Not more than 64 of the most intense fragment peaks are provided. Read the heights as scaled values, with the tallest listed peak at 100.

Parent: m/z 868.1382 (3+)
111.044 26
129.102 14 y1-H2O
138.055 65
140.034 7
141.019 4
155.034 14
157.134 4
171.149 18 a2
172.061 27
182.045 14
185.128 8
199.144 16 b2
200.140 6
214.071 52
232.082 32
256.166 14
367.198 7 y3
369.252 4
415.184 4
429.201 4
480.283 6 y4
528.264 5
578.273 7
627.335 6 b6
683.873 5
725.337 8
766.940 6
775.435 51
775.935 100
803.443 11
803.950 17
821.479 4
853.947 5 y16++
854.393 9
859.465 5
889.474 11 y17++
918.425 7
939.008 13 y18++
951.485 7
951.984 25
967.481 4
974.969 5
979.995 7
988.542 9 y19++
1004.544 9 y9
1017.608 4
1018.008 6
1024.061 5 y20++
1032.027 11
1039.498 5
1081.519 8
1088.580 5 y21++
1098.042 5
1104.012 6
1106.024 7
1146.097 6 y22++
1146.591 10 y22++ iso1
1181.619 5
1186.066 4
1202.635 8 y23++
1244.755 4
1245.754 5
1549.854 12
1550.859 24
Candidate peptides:
  VVLDEAVVATDGTVTKPENAILYGK - 99%
Molecular formula: C116H192N28O39; Precursor error: +1.0 ppm; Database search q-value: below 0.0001; Source protein: Large-conductance mechanosensitive channel (mscL, F0RG44); Protein's organism: Cellulophaga lytica; Observed mass: 2601.393 Da; Order not fixed by the main ion series: T10-K16, P17-I21, Y23-K25

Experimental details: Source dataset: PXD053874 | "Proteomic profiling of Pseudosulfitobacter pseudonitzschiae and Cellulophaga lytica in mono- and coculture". Species listed for the study: Cellulophaga lytica and Pseudosulfitobacter pseudonitzschiae. Recorded for this sample: material: cells from agar colonies; medium: RMAR agar (1.2% agar). Protease for the digest: trypsin. Instrument and fragmentation method: Orbitrap Exploris 480, HCD.